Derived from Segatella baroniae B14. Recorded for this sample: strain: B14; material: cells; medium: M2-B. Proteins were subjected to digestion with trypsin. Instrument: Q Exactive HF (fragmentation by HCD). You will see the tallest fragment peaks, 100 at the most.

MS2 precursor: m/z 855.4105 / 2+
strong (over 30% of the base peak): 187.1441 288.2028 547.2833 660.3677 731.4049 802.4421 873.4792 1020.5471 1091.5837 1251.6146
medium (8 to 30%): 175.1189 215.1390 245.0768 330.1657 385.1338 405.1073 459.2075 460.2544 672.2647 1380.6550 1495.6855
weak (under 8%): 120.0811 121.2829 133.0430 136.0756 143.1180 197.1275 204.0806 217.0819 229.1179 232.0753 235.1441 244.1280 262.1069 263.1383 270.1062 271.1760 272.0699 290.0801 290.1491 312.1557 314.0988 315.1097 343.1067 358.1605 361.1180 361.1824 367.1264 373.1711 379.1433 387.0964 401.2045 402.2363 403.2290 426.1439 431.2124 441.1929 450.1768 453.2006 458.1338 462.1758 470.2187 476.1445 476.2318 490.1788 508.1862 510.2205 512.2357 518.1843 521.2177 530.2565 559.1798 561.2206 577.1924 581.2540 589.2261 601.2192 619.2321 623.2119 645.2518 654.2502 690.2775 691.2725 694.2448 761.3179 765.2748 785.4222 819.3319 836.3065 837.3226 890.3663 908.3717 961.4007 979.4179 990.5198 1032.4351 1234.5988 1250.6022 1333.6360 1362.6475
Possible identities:
1. TLDEC(cam)AFAAAISGDLR: almost certain
Modifications: carbamidomethylation on C5; Chemical formula: C72H116N20O26S; Theoretical neutral mass: 1708.8090 Da; Error: -1.5 ppm; Matched intensity: 87%; Protein match: Putative lipoprotein (PBR_0668, D8DZR1); Residues: 202-217; Taxon: Segatella baroniae; Measured neutral mass: 1708.806 Da; Residues the ladder does not order: T1-L2
Peak assignments: {"873.48": "y9", "1020.55": "y10", "288.20": "y2", "802.44": "y8", "1091.58": "y11", "187.14": "a2", "731.40": "y7", "547.28": "y5", "1251.61": "y12", "660.37": "y6", "330.17": "b3", "1495.69": "y14", "215.14": "b2", "245.08": "internal DE", "405.11": "internal DEC(cam)", "1380.66": "y13", "175.12": "y1", "459.21": "b4", "460.25": "y4", "672.26": "b6-18", "476.14": "internal DEC(cam)A", "373.17": "internal ISGD", "343.11": "internal EC(cam)A-18", "379.14": "internal C(cam)AF", "690.28": "b6", "229.12": "internal LD", "530.26": "y5-17", "290.08": "internal EC(cam)", "819.33": "b7-18", "232.08": "internal C(cam)A", "133.04": "imm. C(cam)", "358.16": "internal LDE", "312.16": "b3-18", "361.12": "internal EC(cam)A", "890.37": "b8-18", "441.19": "b4-18", "387.10": "internal DEC(cam)-18", "431.21": "a4", "217.08": "internal DE-28", "961.40": "b9-18", "272.07": "internal EC(cam)-18", "403.23": "y3", "1362.65": "y13-18", "508.19": "internal EC(cam)AF", "271.18": "y2-17", "1234.60": "y12-17", "204.08": "internal C(cam)A-28", "450.18": "internal C(cam)AFA", "979.42": "b9", "197.13": "b2-18", "120.08": "imm. F", "785.42": "y8-17", "290.15": "internal AFA"}